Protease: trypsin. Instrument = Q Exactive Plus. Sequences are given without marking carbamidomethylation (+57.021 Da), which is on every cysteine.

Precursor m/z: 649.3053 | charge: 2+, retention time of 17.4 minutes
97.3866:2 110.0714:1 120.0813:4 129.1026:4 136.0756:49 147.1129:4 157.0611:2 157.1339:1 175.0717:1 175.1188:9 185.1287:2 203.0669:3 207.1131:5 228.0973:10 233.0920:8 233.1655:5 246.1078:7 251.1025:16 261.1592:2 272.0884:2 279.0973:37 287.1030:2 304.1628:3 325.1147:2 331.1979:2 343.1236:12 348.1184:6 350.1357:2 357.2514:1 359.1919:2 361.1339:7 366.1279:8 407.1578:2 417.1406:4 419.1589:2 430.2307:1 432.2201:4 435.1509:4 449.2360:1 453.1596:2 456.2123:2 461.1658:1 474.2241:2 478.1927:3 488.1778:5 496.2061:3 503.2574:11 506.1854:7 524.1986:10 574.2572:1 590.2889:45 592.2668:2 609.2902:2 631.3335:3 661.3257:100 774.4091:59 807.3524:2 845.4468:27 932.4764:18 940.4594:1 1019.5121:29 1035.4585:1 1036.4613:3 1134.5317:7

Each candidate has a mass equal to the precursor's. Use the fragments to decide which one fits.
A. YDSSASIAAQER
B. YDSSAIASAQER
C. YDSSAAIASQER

Answer: B
b and y ions with a match: 13 for A, 15 for B and 13 for C.

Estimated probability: 99%
Labelled peaks: 175.1188: y1, 304.1628: y2, 432.2201: y3, 503.2574: y4, 590.2889: y5, 661.3257: y6, 774.4091: y7, 845.4468: y8, 932.4764: y9, 1019.5121: y10, 1134.5317: y11, 279.0973: b2, 366.1279: b3, 453.1596: b4, 524.1986: b5, 348.1184: b3-18, 435.1509: b4-18, 506.1854: b5-18, 251.1025: a2, 496.2061: a5, 157.0611: int SS-18, 157.1339: int AI-28, 175.0717: int SS, 185.1287: int AI, 203.0669: int DS, 228.0973: int SSA-18, 246.1078: int SSA, 359.1919: int SSAI, 361.1339: int DSSA, 136.0756: imm. Y